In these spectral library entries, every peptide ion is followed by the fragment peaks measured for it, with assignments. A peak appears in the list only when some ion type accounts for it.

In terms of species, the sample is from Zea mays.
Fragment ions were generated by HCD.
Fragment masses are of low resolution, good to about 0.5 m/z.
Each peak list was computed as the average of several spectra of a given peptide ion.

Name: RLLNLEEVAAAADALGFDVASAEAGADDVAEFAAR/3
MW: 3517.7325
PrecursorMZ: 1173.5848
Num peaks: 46
175.19 26 y1
246.26 18 y2
317.28 24 y3
464.35 35 y4
484.45 26 b8++
520.07 57 b9++
555.61 46 b10++
582.52 16 a5
591.03 48 b11++
593.42 19 y5
626.67 23 b12++
664.45 34 y6
665.47 18 y6 13C
683.81 24 b13++
719.67 38 b14++
739.59 20 b6
763.54 45 y7
764.47 24 y7 13C
868.53 33 b7
878.56 34 y8
967.67 37 b8
968.70 24 b8 13C
993.56 36 y9
994.56 26 y9 13C
1010.71 19 a9
1038.63 46 b9
1039.68 34 b9 13C
1064.61 29 y10
1109.73 44 b10
1110.78 37 b10 13C
1121.61 100 y11
1122.57 83 y11 13C
1180.76 32 b11
1181.78 26 b11 13C
1192.64 65 y12
1193.62 49 y12 13C
1251.72 26 b12
1321.69 39 y13
1366.82 32 b13
1367.85 28 b13 13C
1392.73 33 y14
1393.71 31 y14 13C
1437.92 18 b14
1479.69 37 y15
1480.74 39 y15 13C
1550.91 56 b15 or y16
Confidence: firm

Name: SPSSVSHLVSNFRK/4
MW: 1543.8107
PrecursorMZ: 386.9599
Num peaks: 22
147.13 34 y1
157.12 68 a2
167.10 11 b2-H2O
185.14 47 b2
254.15 13 b3-H2O
286.23 14 y2-NH3
303.25 12 y2
433.36 14 y3-NH3
450.32 26 y3
500.96 29 y8++
544.55 32 y9++
548.38 56 b11++
564.44 22 y4
637.53 12 y11++
651.46 98 y5
652.46 26 y5 13C
733.49 17 y6-NH3
750.54 100 y6
751.56 35 y6 13C
846.57 13 y7-NH3
863.62 76 y7
864.62 32 y7 13C
Confidence: firm

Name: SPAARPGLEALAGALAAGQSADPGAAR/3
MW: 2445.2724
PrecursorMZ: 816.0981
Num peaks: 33
175.15 6 y1
256.18 3 b3
440.41 3 b9++
454.32 5 y5-NH3
471.35 100 y5
472.32 19 y5 13C
475.91 13 b10++
483.32 6 b5
532.55 12 b11++
568.13 11 b12++
586.40 6 y6
596.58 30 b13++
632.12 26 b14++
688.59 8 b15++
724.23 6 b16++
744.45 13 y8
745.48 4 y8 13C
872.55 6 y9
879.59 5 b9
929.55 31 y10
930.51 10 y10 13C
950.60 10 b10
951.61 4 b10 13C
1000.57 20 y11
1001.55 8 y11 13C
1063.66 6 b11
1064.68 3 b11 13C
1071.61 15 y12
1072.60 6 y12 13C
1134.73 6 b12
1184.69 4 y13
1375.85 4 b15
1446.89 3 b16
Confidence: firm

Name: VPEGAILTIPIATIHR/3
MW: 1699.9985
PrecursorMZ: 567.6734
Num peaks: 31
169.18 3 a2
175.18 13 y1
197.25 4 b2
295.23 4 y2-NH3
312.25 5 y2
355.25 16 a4
365.36 3 b4-H2O
404.50 37 y7++
425.37 6 y3
454.32 9 b5
526.40 17 y4
527.41 4 y4 13C
539.41 6 a6
580.43 4 y5-NH3
597.45 63 y5
598.44 20 y5 13C
680.47 10 b7
681.52 4 b7 13C
710.53 22 y6
711.54 8 y6 13C
763.57 32 b8-H2O or b15++
781.55 8 b8
782.57 3 b8 13C
789.56 4 y7-H2O
790.61 5 y7-NH3
807.57 100 y7
808.56 37 y7 13C
876.62 5 b9-H2O
894.64 4 b9
920.67 3 y8
1021.78 3 y9
Confidence: firm